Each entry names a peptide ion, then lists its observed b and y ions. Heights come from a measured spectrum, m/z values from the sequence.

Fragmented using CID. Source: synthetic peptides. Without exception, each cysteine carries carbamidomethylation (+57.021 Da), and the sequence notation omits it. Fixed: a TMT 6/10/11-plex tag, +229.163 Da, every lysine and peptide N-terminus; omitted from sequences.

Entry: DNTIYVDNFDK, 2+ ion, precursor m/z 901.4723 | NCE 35
345.1971	110	b1
376.2757	549	y1
459.2401	90	b2
491.3027	80	y2
560.2878	270	b3
638.3711	90	y3
672.3558	40	y9(2+)
673.3718	450	b4
752.4140	939	y4
836.4351	400	b5
867.4410	400	y5
935.5035	260	b6
966.5094	290	y6
1050.5305	999	b7
1129.5728	619	y7
1164.5735	80	b8
1242.6567	180	y8
1311.6418	60	b9
1343.7045	80	y9
1426.6688	609	b10
1457.7474	170	y10

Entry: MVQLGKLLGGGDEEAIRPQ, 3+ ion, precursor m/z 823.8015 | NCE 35
244.1292	30	y2
361.2107	257	b1
400.2303	76	y3
460.2791	212	b2
513.3143	45	y4
558.3542	545	b6(2+)
584.3515	363	y5
588.3377	348	b3
614.8962	999	b7(2+)
671.4382	757	b8(2+)
677.8517	15	y13(2+)
699.9490	272	b9(2+)
701.4218	212	b4
713.3940	257	y6
728.4597	151	b10(2+)
756.9705	106	b11(2+)
758.4432	91	b5
842.4366	771	y7
856.4807	91	y14(2+)
879.0052	469	b13(2+)
884.9914	515	y15(2+)
941.5334	333	y16(2+)
943.5265	893	b14(2+)
957.4636	76	y8
979.0450	605	b15(2+)
1005.5627	363	y17(2+)
1014.4850	106	y9
1035.5872	439	b16(2+)
1055.0969	651	y18(2+)
1071.5065	212	y10
1113.6377	121	b17(2+)
1115.7010	30	b6
1128.5280	741	y11
1228.7852	30	b7
1241.6121	333	y12
1341.8693	30	b8
1354.6962	151	y13
1398.8907	30	b9

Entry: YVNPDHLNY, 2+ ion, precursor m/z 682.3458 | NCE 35
296.1241	10	y2
393.2336	20	b1
409.2082	20	y3
478.2454	999	b6(2+)
492.3019	40	b2
534.7874	519	b7(2+)
546.2671	70	y4
591.8089	490	b8(2+)
606.3448	170	b3
703.3976	10	b4
758.3468	70	y6
818.4246	370	b5
872.3897	20	y7
955.4835	130	b6
1068.5675	40	b7

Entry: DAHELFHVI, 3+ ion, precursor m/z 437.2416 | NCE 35
231.1703	40	y2
277.1502	90	b3(2+)
341.6715	120	b4(2+)
345.1971	160	b1
368.2292	30	y3
379.2158	10	y6(2+)
398.2136	60	b5(2+)
416.2343	50	b2
471.7478	50	b6(2+)
483.2638	150	y8(2+)
515.2977	20	y4
540.2772	999	b7(2+)
553.2932	40	b3
589.8114	140	b8(2+)
628.3817	40	y5
757.4243	50	y6
795.4199	10	b5
942.4882	40	b6

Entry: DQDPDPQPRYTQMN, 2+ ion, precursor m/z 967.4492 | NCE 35
345.1971	50	b1
473.2557	40	b2
588.2827	779	b3
800.3624	999	b5
835.9022	30	b12(2+)
901.4225	30	b13(2+)
909.4247	30	y7
1025.4738	40	b7
1134.5360	889	y9
1346.6157	330	y11
1589.7013	10	y13

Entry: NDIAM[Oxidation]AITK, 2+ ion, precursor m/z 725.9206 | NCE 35
331.2259	10	y4(2+)
344.2131	130	b1
376.2757	260	y1
459.2401	999	b2
477.3234	390	y2
572.3242	400	b3
590.4075	200	y3
643.3613	330	b4
661.4446	300	y4
790.3967	140	b5
808.4800	110	y5
861.4338	150	b6
879.5171	210	y6
974.5178	240	b7
992.6012	310	y7
1075.5656	90	b8
1107.6282	60	y8

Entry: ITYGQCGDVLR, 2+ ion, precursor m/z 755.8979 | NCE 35
288.2030	20	y2
343.2543	333	b1
387.2714	705	y3
444.3019	255	b2
452.7189	20	y8(2+)
502.2984	39	y4
534.2505	59	y9(2+)
559.3198	78	y5
584.7744	39	y10(2+)
607.3653	215	b3
664.3867	176	b4
719.3505	215	y6
792.4453	235	b5
847.4091	59	y7
904.4305	353	y8
952.4760	78	b6
1009.4974	98	b7
1067.4939	294	y9
1124.5244	999	b8
1168.5415	901	y10
1223.5928	196	b9
1336.6769	333	b10

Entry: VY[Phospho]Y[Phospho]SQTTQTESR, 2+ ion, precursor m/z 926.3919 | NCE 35
262.1510	140	y2
329.2386	310	b1
391.1936	230	y3
475.7305	90	y8(2+)
492.2412	669	y4
572.2683	200	b2
620.2998	579	y5
640.7614	10	y10(2+)
721.3475	999	y6
762.2762	20	y11(2+)
815.2979	320	b3
822.3952	919	y7
902.3300	300	b4
950.4537	280	y8
1030.3885	539	b5
1037.4858	260	y9
1131.4363	190	b6
1232.4839	50	b7
1280.5155	230	y10
1360.5425	280	b8
1461.5902	40	b9
1523.5452	360	y11
1590.6328	230	b10
1677.6648	110	b11

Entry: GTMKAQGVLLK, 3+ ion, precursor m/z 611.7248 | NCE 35
188.6415	10	y1(2+)
245.1835	20	y2(2+)
287.1917	40	b1
376.2757	500	y1
388.2393	60	b2
438.7725	170	b4(2+)
474.2910	300	b5(2+)
479.3184	10	y7(2+)
489.3598	649	y2
519.2798	180	b3
538.3204	869	b6(2+)
566.8311	949	b7(2+)
616.3653	380	b8(2+)
657.9473	140	y8(2+)
672.9073	999	b9(2+)
701.5123	140	y4
723.4675	130	y9(2+)
729.4493	480	b10(2+)
758.5338	430	y5
773.9914	130	y10(2+)
876.5377	30	b4
886.5923	110	y6
947.5748	40	b5
957.6295	110	y7
1075.6334	40	b6
1132.6549	10	b7
1231.7233	40	b8
1344.8074	30	b9
1457.8915	10	b10

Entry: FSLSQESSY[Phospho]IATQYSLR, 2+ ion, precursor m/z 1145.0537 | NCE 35
375.2350	110	y3
377.2386	190	b1
464.2707	320	b2
538.2984	300	y4
577.3547	420	b3
664.3867	320	b4
666.3569	250	y5
684.8134	20	y11(2+)
749.3347	90	y12(2+)
767.4046	440	y6
792.4453	410	b5
813.3640	20	y13(2+)
838.4418	649	y7
856.8800	10	y14(2+)
913.4221	20	y15(2+)
921.4879	999	b6
951.5258	350	y8
956.9380	30	y16(2+)
1008.5200	300	b7
1194.5554	210	y9
1281.5875	180	y10
1338.5817	190	b9
1368.6195	739	y11
1451.6656	450	b10
1497.6621	120	y12
1522.7028	280	b11
1623.7505	60	b12
1712.7527	509	y14
1751.8091	90	b13
1825.8368	140	y15
1912.8688	180	y16
1914.8724	130	b14

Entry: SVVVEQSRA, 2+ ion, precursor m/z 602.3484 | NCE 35
231.1270	20	y4(2+)
246.1561	20	y2
295.6483	10	y5(2+)
317.2022	260	b1
333.1881	40	y3
345.1825	100	y6(2+)
416.2707	330	b2
444.2509	60	y8(2+)
461.2467	599	y4
515.3391	719	b3
557.8245	999	b8(2+)
590.2892	150	y5
614.4075	569	b4
689.3577	310	y6
743.4501	869	b5
788.4261	430	y7
871.5087	290	b6
887.4945	280	y8
958.5406	110	b7

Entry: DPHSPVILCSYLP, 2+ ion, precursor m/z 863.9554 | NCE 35
345.1971	70	b1
488.2767	10	b7(2+)
544.8187	10	b8(2+)
579.3088	10	b3
624.8340	40	b9(2+)
666.3409	20	b4
668.3500	50	b10(2+)
749.8817	270	b11(2+)
806.4238	999	b12(2+)
975.5461	30	b7
1088.6301	30	b8
1382.7137	40	y12

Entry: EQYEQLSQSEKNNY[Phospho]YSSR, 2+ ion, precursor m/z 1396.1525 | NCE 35
487.2714	230	b2
512.2463	100	y4
650.3347	250	b3
735.3348	20	y9(2+)
755.2760	120	y5
779.3773	849	b4
869.3189	280	y6
886.3961	40	y12(2+)
904.9752	40	b11(2+)
907.4359	949	b5
961.9966	80	b12(2+)
983.3619	360	y7
1006.9675	10	y14(2+)
1019.0181	130	b13(2+)
1020.5200	999	b6
1071.4888	50	y15(2+)
1107.5520	320	b7
1153.0204	100	y16(2+)
1217.0497	90	y17(2+)
1222.0646	60	b15(2+)
1235.6106	549	b8
1265.5806	70	b16(2+)
1309.0967	470	b17(2+)
1322.6426	330	b9
1340.6198	989	y8
1451.6852	739	b10
1469.6624	70	y9
1556.6943	350	y10
1684.7529	30	y11
1771.7850	440	y12
1808.9431	290	b11
1884.8690	220	y13
1922.9860	280	b12